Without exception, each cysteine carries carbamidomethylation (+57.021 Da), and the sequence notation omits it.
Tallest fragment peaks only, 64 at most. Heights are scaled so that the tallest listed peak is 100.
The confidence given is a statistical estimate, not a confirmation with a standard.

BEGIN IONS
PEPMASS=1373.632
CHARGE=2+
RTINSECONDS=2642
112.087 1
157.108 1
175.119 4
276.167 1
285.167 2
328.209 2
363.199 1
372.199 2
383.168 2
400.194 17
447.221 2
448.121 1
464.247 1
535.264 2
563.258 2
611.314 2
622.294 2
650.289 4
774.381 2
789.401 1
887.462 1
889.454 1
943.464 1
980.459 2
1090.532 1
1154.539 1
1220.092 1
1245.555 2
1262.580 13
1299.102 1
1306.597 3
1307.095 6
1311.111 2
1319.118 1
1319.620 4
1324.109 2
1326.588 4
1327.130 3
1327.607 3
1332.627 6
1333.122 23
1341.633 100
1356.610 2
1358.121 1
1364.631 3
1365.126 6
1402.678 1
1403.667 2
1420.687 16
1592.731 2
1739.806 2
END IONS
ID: RQDYSPM(ox)LFGDQYNQLYFTSTR (0.99)
Mods: oxidation on M7
Molecular formula: C122H176N32O39S
Theoretical neutral mass: 2745.2493 Da
Intensity explained: 75%
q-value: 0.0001
Measured neutral mass: 2745.249 Da
Order not fixed by the main ion series: R1-Q2, P6-L8, G10-D11, Q12-Q15
Matched peaks: 112.087 (immonium R-17) | 157.108 (y1-18) | 175.119 (y1) | 276.167 (y2) | 285.167 (b2) | 363.199 (y3) | 372.199 (a3) | 383.168 (b3-17) | 400.194 (b3) | 447.221 (y4-17) | 464.247 (y4) | 535.264 (a4) | 563.258 (b4) | 611.314 (y5) | 622.294 (a5) | 650.289 (b5) | 774.381 (y6) | 887.462 (y7) | 943.464 (b8-64) | 1090.532 (b9-64) | 1154.539 (b9) | 1262.580 (b11-64) | 1326.588 (b11) | 1341.633 (precursor-64(2+)) | 1364.631 (precursor-18(2+)) | 1365.126 (precursor-17(2+)) | 1402.678 (y11-18) | 1403.667 (y11-17) | 1420.687 (y11) | 1592.731 (y13) | 1739.806 (y14)

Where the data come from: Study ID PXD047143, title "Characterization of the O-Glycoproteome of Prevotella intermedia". Origin (species): Prevotella intermedia ATCC 25611 = DSM 20706. Recorded for this sample: strain: ATCC 25611. Enzyme: trypsin. Acquisition instrument: Orbitrap Fusion Lumos.